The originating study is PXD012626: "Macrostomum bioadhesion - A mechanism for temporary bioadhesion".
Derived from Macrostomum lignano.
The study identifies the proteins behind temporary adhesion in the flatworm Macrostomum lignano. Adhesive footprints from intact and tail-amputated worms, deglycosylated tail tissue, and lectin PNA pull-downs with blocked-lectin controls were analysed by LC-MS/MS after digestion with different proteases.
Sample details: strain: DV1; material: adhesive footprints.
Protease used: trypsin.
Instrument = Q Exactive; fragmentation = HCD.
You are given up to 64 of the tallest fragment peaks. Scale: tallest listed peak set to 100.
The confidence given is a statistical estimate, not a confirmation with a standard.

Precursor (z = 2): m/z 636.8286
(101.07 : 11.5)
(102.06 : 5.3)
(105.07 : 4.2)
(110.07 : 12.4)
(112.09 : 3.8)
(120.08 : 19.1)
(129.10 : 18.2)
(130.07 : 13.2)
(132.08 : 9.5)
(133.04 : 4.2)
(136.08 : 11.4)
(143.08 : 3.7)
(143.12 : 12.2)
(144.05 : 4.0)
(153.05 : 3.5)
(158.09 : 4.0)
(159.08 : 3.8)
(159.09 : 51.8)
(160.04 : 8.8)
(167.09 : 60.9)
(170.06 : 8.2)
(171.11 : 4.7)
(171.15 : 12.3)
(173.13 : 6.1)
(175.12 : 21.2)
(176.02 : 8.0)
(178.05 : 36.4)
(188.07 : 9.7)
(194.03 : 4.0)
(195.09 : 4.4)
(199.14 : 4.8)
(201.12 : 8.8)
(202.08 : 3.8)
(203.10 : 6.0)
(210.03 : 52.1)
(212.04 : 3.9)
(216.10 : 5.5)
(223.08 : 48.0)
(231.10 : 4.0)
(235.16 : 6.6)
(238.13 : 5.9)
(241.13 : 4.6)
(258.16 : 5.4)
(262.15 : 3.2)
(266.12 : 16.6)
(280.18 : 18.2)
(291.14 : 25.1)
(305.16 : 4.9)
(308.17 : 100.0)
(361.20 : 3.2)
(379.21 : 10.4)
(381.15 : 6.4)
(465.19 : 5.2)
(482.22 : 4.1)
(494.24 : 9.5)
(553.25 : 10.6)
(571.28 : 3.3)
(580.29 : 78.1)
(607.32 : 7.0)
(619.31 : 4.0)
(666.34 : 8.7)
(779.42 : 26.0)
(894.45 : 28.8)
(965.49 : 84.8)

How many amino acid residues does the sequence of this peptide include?
Residues: 10.

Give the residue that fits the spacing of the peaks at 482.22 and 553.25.
The residue matching the gap of 71.03 is alanine (A), residue mass 71.04.

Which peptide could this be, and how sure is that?
IH[Carbamidomethyl]ADLIAC[Carbamidomethyl]FR
Estimated confidence: very likely, 90%

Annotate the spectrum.
175.12,y1 +R
482.22,y3 +C[Carbamidomethyl]F
553.25,y4 +A
666.34,y5 +I
779.42,y6 +L
894.45,y7 +D
965.49,y8 +A
580.29,y9^2 +H[Carbamidomethyl]
308.17,b2 +IH[Carbamidomethyl]
379.21,b3 +A
494.24,b4 +D
607.32,b5 +L
158.09,y1-17
305.16,y2-17
465.19,y3-17
571.28,y9-18^2
361.20,b3-18
280.18,a2
238.13,int(H[Carbamidomethyl]A-28)
266.12,int(H[Carbamidomethyl]A)
381.15,int(H[Carbamidomethyl]AD)
110.07,H immonium
112.09,R-17 immonium
120.08,F immonium
133.04,C(cam) immonium

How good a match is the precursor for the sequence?
Error in ppm: -1.4 (calculated m/z 636.8295).

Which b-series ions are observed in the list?
b2, b3, b4 and b5.

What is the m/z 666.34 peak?
Ion: y5. m/z: 666.34. Corresponds to the last 5 residues (IACFR), charge 1+.

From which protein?
VWFD domain-containing protein (BOX15_Mlig008746g5, A0A267G4B8), residues 713 to 722; number of other genes with the same peptide: 2.